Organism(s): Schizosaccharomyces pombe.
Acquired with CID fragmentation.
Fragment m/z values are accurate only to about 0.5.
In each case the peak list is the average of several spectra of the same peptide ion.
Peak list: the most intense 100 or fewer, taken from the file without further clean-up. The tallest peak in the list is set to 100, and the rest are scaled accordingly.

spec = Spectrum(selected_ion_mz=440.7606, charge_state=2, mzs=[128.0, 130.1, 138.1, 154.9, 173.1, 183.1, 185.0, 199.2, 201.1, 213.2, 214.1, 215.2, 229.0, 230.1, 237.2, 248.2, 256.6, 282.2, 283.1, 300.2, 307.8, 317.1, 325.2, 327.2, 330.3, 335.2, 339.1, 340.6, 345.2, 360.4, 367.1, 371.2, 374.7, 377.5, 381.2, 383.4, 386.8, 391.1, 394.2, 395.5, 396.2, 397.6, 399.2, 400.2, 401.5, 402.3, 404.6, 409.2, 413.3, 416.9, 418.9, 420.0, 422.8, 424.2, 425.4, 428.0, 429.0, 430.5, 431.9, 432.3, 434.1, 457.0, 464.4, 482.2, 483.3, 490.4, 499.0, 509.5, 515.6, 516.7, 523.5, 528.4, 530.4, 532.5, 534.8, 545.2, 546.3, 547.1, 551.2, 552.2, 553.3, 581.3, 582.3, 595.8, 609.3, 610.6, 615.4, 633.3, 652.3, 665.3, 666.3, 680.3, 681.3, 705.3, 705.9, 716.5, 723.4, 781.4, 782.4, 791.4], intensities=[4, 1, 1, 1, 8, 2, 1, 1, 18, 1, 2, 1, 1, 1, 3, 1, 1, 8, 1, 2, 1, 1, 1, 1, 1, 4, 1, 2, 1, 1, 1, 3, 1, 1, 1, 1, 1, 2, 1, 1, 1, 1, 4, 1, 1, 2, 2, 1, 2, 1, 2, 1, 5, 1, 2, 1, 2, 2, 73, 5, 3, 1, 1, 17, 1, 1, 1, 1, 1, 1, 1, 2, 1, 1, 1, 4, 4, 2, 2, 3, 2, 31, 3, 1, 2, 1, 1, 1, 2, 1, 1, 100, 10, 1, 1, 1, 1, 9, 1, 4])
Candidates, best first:
- VTVVFSTK (99%)
Modified residues: none; Formula: C41H69N9O12; Theoretical neutral mass: 879.5066 Da; Species: Schizosaccharomyces pombe; Residues the ladder does not order: S6-K8
Fragment annotation: y6 = 680.3; parent-H2O++ = 431.9; y5 = 581.3; b2 = 201.1; y4 = 482.2; y6 isotope = 681.3; y7 = 781.4; b3-H2O or y5-H2O++ = 282.2; a2 = 173.1; b4 = 399.2; y3 = 335.2; b5 = 546.3; a4 = 371.2; y5 isotope = 582.3; y6++ = 340.6; b3 = 300.2; b2-H2O = 183.1; y4 isotope = 483.3; b4 isotope = 400.2; y7 isotope = 782.4